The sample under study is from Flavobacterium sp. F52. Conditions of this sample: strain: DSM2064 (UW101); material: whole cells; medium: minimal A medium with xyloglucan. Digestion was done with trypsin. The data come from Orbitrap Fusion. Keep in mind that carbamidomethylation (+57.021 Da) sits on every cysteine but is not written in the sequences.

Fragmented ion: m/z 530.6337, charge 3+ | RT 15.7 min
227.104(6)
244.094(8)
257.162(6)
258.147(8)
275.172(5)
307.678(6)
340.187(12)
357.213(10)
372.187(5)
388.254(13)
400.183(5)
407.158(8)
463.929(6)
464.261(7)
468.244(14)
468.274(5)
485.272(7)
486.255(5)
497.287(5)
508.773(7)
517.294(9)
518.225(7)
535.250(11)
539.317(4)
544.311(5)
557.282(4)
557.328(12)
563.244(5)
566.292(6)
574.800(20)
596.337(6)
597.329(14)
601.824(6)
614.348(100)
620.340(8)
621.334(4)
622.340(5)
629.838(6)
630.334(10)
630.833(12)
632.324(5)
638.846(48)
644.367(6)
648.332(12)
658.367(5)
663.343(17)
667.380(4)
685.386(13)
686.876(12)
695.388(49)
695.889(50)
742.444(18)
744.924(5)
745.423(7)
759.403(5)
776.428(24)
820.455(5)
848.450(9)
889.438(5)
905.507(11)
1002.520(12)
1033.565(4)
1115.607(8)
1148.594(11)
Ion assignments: 275.172 is y2 | 848.450 is y7 | 1148.594 is y10 | 574.800 is y10²⁺ | 695.388 is y12²⁺ | 463.929 is y12³⁺ | 744.924 is y13²⁺ | 614.348 is b6 | 307.678 is b6²⁺ | 742.444 is b7 | 658.367 is b12²⁺ | 257.162 is y2-H2O | 258.147 is y2-NH3 | 539.317 is y5-NH3 | 566.292 is y10-NH3²⁺ | 622.340 is y11-H2O²⁺ | 686.876 is y12-NH3²⁺ | 596.337 is b6-H2O | 597.329 is b6-NH3 | 508.773 is b9-H2O²⁺ | 464.261 is y12³⁺ M+1 | 695.889 is y12²⁺ M+1 | 745.423 is y13²⁺ M+1
Ranking: {"TVKIGDKEYPIAQK": "60%", "TVKIGDKYEPIAQK": "25%"}
The order of two neighbouring residues is in doubt.